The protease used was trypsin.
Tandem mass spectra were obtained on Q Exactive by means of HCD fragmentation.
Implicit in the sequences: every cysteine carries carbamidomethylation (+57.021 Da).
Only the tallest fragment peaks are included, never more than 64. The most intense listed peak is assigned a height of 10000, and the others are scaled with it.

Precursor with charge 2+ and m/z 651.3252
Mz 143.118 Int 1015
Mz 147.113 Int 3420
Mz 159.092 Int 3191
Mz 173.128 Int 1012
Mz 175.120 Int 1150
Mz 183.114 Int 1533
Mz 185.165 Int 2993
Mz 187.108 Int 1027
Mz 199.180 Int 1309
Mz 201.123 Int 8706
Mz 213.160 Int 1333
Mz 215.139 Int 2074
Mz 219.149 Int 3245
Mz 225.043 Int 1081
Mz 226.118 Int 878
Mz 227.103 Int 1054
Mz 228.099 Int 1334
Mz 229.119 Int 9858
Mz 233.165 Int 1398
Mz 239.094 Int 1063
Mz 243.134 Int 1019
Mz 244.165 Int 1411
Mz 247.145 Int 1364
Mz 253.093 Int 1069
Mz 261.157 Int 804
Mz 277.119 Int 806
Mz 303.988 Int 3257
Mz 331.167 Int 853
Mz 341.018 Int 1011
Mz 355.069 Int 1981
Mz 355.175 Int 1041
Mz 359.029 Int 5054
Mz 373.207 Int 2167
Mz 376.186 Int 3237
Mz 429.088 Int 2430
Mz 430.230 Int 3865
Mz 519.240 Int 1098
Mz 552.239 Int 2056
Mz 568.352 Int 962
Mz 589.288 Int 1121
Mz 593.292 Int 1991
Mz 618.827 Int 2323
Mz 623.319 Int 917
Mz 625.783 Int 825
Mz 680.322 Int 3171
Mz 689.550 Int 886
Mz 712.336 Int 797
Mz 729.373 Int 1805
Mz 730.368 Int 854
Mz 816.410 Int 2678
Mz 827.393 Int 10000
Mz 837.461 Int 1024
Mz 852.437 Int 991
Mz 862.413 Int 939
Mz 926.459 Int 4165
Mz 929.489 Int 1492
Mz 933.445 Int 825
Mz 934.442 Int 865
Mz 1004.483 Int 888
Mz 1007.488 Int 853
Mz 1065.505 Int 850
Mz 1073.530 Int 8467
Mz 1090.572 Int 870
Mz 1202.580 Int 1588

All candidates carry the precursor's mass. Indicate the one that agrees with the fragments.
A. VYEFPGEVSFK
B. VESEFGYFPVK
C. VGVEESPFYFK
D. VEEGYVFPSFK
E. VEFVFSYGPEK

The answer is VEFVFSYGPEK, option E.

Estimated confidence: 0.99
What each peak is: y1 147.113; a2 201.123; int. FV-28 219.149; int. PE 227.103; b2 229.119; int. FV 247.145; int. EF 277.119; y3 373.207; b3 376.186; y4 430.230; y5 593.292; y6 680.322; y7 827.393; y8 926.459; y9 1073.530; y10 1202.580